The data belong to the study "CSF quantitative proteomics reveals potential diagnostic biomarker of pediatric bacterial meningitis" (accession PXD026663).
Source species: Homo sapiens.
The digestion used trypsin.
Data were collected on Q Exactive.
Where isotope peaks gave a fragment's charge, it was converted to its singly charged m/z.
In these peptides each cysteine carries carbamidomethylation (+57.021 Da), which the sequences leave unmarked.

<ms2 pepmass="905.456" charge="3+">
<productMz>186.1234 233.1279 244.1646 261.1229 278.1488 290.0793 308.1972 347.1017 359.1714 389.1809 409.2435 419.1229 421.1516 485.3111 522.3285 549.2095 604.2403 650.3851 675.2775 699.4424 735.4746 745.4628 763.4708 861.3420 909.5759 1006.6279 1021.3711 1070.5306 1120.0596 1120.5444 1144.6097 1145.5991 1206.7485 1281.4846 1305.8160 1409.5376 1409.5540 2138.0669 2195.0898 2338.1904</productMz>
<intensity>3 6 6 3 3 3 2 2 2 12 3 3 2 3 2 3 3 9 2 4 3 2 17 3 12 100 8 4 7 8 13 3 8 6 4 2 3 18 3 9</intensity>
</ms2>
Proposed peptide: GKCEEAGECPYQVSLPPLTIQLPK
Match probability: 0.99
Calculated mass: 2713.3455 Da
Explained intensity: 69%
Cleavages seen: 13 of 23
Protein match: Fibroleukin (FGL2, Q14314)
Location: 47-70
Species: Homo sapiens
Residues whose order the peaks leave open: G1-K2, C3-E5, G7-E8, P10-Y11, S14-L15, P17-L18, T19-I20, Q21-L22, P23-K24
Peak annotations:
- 186.1234: b(2)
- 233.1279: internal PY-CO
- 244.1646: y(2)
- 261.1229: internal PY
- 290.0793: internal CE
- 308.1972: internal LPP
- 347.1017: internal GEC
- 389.1809: internal PYQ
- 409.2435: internal PPLT
- 419.1229: internal CEE
- 421.1516: internal CPY
- 485.3111: y(4)
- 522.3285: internal PPLTI
- 549.2095: internal CPYQ
- 604.2403: b(5)
- 650.3851: internal PPLTIQ
- 675.2775: b(6)
- 699.4424: y(6)
- 861.3420: b(8)
- 909.5759: y(8)
- 1006.6279: y(9)
- 1021.3711: b(9)
- 1206.7485: y(11)
- 1281.4846: b(11)
- 1305.8160: y(12)
- 1409.5540: b(12)